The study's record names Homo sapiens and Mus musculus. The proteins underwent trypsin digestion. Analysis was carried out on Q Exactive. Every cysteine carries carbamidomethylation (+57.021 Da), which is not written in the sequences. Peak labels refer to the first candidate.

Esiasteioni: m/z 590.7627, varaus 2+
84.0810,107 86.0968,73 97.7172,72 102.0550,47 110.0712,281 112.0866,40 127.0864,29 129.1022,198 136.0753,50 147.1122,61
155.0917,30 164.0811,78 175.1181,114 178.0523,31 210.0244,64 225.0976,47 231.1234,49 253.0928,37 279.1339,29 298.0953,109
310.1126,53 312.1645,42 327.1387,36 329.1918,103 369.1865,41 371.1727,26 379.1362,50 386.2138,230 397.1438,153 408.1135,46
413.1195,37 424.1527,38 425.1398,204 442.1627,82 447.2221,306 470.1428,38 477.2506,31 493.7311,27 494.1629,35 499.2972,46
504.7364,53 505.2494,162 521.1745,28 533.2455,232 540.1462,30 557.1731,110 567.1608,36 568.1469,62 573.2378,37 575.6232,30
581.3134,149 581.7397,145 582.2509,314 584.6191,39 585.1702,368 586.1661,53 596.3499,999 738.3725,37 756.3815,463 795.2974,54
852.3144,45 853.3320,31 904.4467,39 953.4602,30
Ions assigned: y1 +R at 175.1181; y3 +PG at 329.1918; y4 +G at 386.2138; y5 +L at 499.2972; y6 +P at 596.3499; y7 +C at 756.3815; y8^2 +H at 447.2221; y9^2 +D at 504.7364; y10^2 +G at 533.2455; b4 at 425.1398; b5 +C at 585.1702; y3-NH3 at 312.1645; y4-NH3 at 369.1865; b4-NH3 at 408.1135; b5-H2O at 567.1608; b5-NH3 at 568.1469; a4 at 397.1438; a5 at 557.1731; prec-NH3^2 at 582.2509; int DH-CO at 225.0976; int DH at 253.0928; int HC at 298.0953; int GDH at 310.1126; int CPL at 371.1727; int DHC at 413.1195; int GDHC at 470.1428; imm L/I at 86.0968; imm H at 110.0712; imm R-NH3 at 112.0866
Peptide: N[Deamidated]GDHCPLGPGR - 99%
Modifications: deamidation on N1 | Elemental formula: C47H73N17O17S | Error: +1.5 ppm | Explained intensity: 69% | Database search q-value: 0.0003 | From protein: Growth/differentiation factor 15 (GDF15, Q99988) | Position in protein: 199-209 | Organism: Homo sapiens | Stretches of unproven order: P9-G10